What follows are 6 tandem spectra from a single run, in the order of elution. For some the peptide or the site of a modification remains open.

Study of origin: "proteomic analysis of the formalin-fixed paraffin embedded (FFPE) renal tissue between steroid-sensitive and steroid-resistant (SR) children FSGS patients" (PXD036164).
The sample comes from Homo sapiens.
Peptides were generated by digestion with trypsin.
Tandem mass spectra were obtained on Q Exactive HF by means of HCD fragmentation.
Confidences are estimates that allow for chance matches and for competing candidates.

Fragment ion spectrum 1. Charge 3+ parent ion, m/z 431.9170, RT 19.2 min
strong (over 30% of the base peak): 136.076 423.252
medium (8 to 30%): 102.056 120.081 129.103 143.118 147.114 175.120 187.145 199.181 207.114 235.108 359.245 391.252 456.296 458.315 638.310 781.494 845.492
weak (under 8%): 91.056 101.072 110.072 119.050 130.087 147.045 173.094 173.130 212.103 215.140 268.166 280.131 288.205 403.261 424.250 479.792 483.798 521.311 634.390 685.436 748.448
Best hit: YATLPNIM(ox)K(me2)AK (90%)
Share of listed intensity explained: 63%
Protein: Electron transfer flavoprotein subunit beta (ETFB, P38117)
Taxon: Homo sapiens
Fragment ions:
- y1-H2O, 129.103
- y1-NH3, 130.087
- immonium Y, 136.076
- y1, 147.114
- internal AT, 173.094
- internal TL-CO, 187.145
- a2, 207.114
- internal PN, 212.103
- internal TL, 215.140
- b2, 235.108
- y7-CH4SO^2+, 391.252
- y7^2+, 423.252
- y8^2+, 479.792
- y4, 521.311
- y5, 634.390
- y6, 748.448
- y7-CH4SO, 781.494
- y7, 845.492

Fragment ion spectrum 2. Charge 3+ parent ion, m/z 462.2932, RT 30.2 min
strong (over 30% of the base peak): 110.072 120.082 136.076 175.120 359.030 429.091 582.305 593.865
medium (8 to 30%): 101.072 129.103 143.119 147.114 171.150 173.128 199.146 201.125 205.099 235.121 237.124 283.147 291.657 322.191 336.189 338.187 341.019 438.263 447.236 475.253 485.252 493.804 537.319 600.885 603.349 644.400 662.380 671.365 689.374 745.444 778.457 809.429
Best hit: VVISLQLTAEK(me2)R (35%)
Fragment ions:
- immonium Q, 101.072
- a2, 171.150
- y1, 175.120
- b2, 199.146
- y8^2+, 493.804
- y9^2+, 537.319
- y10^2+, 593.865
- y6, 745.444

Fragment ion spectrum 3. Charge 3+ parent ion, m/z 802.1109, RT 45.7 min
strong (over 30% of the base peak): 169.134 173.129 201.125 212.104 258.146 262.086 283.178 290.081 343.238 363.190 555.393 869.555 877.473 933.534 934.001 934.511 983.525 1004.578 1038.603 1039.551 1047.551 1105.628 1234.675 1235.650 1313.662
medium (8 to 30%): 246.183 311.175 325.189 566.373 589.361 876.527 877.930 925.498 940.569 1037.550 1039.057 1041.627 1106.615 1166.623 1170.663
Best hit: GGPVQVLEDEELK(me)SQPEPLVVK (15%) or GGPVQVLEDEELKSQPE(me)PLVVK (5%) or GGPVQVLEDEE(me)LKSQPEPLVVK (5%) or GGPVQVLE(me)DEELKSQPEPLVVK (5%)
Fragment ions (first sequence):
- y3^2+, 173.129
- b3, 212.104
- y2, 246.183
- a4, 283.178
- b4, 311.175
- internal PVQ, 325.189
- internal LK(me)S, 343.238
- y5, 555.393
- y15^2+, 877.473
- y16-NH3^2+, 925.498
- y16^2+, 934.001
- y16^2+ isotope, 934.511
- y17^2+, 983.525
- y18-NH3^2+, 1039.057
- y18-NH3^2+ isotope, 1039.551
- y18^2+, 1047.551

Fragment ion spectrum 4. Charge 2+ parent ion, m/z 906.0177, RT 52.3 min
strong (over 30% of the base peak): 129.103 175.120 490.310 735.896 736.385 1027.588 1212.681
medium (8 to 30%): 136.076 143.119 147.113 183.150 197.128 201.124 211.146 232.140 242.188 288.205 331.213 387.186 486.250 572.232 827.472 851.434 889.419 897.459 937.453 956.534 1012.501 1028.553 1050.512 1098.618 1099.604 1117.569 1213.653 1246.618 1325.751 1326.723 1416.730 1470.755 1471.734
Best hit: VTADVINAAEK(fo)LQVVGR (70%)
Fragment ions:
- y1, 175.120
- b2, 201.124
- y2, 232.140
- y3, 331.213
- b4, 387.186
- b5, 486.250
- y8, 956.534
- y9, 1027.588
- y10, 1098.618
- y11, 1212.681
- y12, 1325.751

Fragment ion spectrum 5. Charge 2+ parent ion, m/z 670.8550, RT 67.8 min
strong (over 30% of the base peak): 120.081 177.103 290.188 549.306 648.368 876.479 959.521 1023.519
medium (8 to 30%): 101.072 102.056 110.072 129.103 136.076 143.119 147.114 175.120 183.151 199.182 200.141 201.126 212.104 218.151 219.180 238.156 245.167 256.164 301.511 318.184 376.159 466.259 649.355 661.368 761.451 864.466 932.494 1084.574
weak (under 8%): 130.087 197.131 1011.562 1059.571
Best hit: (cam)-FIM(ox)DLVSSLSR (65%)
Fragment ions:
- immonium F, 120.081
- y1, 175.120
- a1, 177.103
- internal SL, 201.126
- a2, 290.188
- b2, 318.184
- internal IM(ox)D, 376.159
- y5, 549.306
- y6, 648.368
- y7, 761.451
- y8, 876.479
- y9-CH4SO, 959.521
- y9, 1023.519

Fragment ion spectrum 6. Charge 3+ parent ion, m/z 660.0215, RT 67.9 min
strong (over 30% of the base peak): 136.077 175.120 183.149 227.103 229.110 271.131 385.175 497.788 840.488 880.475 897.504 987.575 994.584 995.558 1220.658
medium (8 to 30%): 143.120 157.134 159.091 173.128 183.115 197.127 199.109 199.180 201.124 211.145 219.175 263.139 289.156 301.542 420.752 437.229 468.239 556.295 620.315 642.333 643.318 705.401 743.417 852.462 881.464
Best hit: (fo)-LENYPIPEPGPNEVLLR (35%)
Fragment ions:
- immonium Y, 136.077
- y1, 175.120
- internal PI-CO, 183.149
- internal PE-CO, 199.109
- internal PI, 211.145
- internal PE, 227.103
- b2, 271.131
- b3, 385.175
- y7^2+, 420.752
- y9^2+, 497.788
- y7, 840.488
- y8-NH3, 880.475
- y8, 897.504
- y9, 994.584
- y11, 1220.658